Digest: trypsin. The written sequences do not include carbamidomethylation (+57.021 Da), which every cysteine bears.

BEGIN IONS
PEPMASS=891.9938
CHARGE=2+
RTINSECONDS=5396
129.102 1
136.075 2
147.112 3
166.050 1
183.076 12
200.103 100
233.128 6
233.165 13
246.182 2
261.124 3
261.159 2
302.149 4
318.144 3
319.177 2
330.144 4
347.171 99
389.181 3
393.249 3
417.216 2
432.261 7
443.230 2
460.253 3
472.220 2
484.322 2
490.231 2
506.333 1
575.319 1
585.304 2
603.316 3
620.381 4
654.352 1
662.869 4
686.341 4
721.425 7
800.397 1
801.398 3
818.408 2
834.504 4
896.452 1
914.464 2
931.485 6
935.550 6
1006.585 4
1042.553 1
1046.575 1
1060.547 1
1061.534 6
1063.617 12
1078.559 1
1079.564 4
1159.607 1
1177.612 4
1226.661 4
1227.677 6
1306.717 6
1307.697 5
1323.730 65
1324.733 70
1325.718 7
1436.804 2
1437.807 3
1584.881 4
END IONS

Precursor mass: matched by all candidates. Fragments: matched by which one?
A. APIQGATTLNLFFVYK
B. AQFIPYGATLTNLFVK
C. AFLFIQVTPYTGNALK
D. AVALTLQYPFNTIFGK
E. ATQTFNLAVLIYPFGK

B, AQFIPYGATLTNLFVK.

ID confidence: 0.99
Peak identities: 147.112 (y1), 246.182 (y2), 393.249 (y3), 506.333 (y4), 620.381 (y5), 721.425 (y6), 834.504 (y7), 935.550 (y8), 1006.585 (y9), 1063.617 (y10), 1226.661 (y11), 1323.730 (y12), 1436.804 (y13), 200.103 (b2), 347.171 (b3), 460.253 (b4), 129.102 (y1-18), 1046.575 (y10-17), 1306.717 (y12-17), 183.076 (b2-17), 330.144 (b3-17), 443.230 (b4-17), 319.177 (a3), 432.261 (a4), 233.128 (int(PY-28)), 233.165 (int(FI-28)), 261.124 (int(PY)), 261.159 (int(FI)), 318.144 (int(PYG)), 389.181 (int(PYGA)), 490.231 (int(PYGAT)), 603.316 (int(PYGATL)), 136.075 (imm. Y), 1324.733 (y12 iso1), 1437.807 (y13 iso1)